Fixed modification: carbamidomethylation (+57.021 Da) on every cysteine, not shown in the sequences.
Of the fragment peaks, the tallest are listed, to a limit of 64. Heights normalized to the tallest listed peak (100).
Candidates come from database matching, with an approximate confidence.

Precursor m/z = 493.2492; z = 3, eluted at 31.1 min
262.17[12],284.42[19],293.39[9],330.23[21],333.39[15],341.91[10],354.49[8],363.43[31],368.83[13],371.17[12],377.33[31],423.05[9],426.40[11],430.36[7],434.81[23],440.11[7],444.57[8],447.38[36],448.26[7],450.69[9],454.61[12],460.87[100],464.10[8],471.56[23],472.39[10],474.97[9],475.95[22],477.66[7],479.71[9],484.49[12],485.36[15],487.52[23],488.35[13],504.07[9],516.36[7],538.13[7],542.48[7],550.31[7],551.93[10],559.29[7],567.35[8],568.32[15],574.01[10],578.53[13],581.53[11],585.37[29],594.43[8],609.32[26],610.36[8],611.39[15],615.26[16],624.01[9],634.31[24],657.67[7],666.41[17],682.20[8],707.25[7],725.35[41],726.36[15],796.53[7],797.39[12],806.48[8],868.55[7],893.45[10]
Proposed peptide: SVRKNPADYANDK (confidence 99%)
Modified residues: none
Molecular formula: C62H100N20O22
Theoretical neutral mass: 1476.7321 Da
Error: -4.3 ppm
Cleavages seen: 9 of 12
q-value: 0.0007
Protein match: Cytochrome b-c1 complex subunit 8 (UQCRQ, A0A6J0TXB8)
Position in protein: 70-82
Species: Pogona vitticeps
Neutral mass: 1476.726 Da
Peak assignments:
262.17[12] y2,284.42[19] none,293.39[9] b5++,330.23[21] none,333.39[15] none,341.91[10] b6++,354.49[8] none,363.43[31] y6++,368.83[13] none,371.17[12] none,377.33[31] b7++,423.05[9] none,426.40[11] none,430.36[7] y4-NH3,434.81[23] b8++,440.11[7] none,444.57[8] none,447.38[36] y4 or y8++,448.26[7] none,450.69[9] none,454.61[12] none,460.87[100] none,464.10[8] none,471.56[23] b4,472.39[10] none,474.97[9] none,475.95[22] none,477.66[7] none,479.71[9] none,484.49[12] none,485.36[15] none,487.52[23] p-H2O+++,488.35[13] none,504.07[9] none,516.36[7] b9++,538.13[7] none,542.48[7] none,550.31[7] none,551.93[10] b10++,559.29[7] none,567.35[8] b5-H2O,568.32[15] y10++ or b5-NH3,574.01[10] none,578.53[13] none,581.53[11] none,585.37[29] b5,594.43[8] none,609.32[26] none,610.36[8] none,611.39[15] none,615.26[16] none,624.01[9] none,634.31[24] none,657.67[7] none,666.41[17] b12++,682.20[8] none,707.25[7] none,725.35[41] y6,726.36[15] y6 isotope,796.53[7] y7,797.39[12] none,806.48[8] none,868.55[7] b8,893.45[10] y8

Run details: Biological source: Pogona vitticeps. The sample was digested using trypsin. Data were collected on Orbitrap Fusion Lumos. Fragment m/z values are accurate only to about 0.5.